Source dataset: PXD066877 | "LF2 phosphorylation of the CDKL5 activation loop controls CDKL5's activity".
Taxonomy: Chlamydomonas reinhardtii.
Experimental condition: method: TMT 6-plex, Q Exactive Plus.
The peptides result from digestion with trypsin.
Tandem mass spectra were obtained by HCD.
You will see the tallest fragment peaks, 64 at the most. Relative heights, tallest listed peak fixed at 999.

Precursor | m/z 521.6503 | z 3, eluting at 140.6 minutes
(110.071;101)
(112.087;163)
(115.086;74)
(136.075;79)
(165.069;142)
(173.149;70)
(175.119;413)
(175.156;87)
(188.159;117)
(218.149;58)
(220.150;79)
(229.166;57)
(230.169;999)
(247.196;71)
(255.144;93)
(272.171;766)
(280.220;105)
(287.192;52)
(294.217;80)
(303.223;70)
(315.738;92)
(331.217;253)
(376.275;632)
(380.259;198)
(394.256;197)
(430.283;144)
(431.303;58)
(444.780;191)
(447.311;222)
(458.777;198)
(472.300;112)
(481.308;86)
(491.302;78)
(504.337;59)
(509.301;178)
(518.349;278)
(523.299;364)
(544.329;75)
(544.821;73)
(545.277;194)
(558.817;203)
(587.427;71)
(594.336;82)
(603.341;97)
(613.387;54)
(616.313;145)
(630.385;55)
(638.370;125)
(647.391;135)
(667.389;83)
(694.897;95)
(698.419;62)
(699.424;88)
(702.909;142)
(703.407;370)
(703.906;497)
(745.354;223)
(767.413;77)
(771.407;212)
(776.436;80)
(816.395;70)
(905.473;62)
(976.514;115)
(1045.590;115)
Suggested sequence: (tmt)-K(tmt)AEEEAAK(tmt) (99%)
Chemical formula: C60[13C]12H122N13[15N]3O21 | Explained intensity: 37% | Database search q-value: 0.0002 | Order not fixed by the main ion series: none
Fragment ions:
- 376.275: y(1)
- 447.311: y(2)
- 518.349: y(3)
- 647.391: y(4)
- 776.436: y(5)
- 905.473: y(6)
- 976.514: y(7)
- 587.427: b(1)
- 294.217: b(1)^2+
- 394.256: b(3)^2+
- 458.777: b(4)^2+
- 1045.590: b(5)
- 523.299: b(5)^2+
- 558.817: b(6)^2+
- 594.336: b(7)^2+
- 430.283: y(2)-NH3
- 230.169: tag ion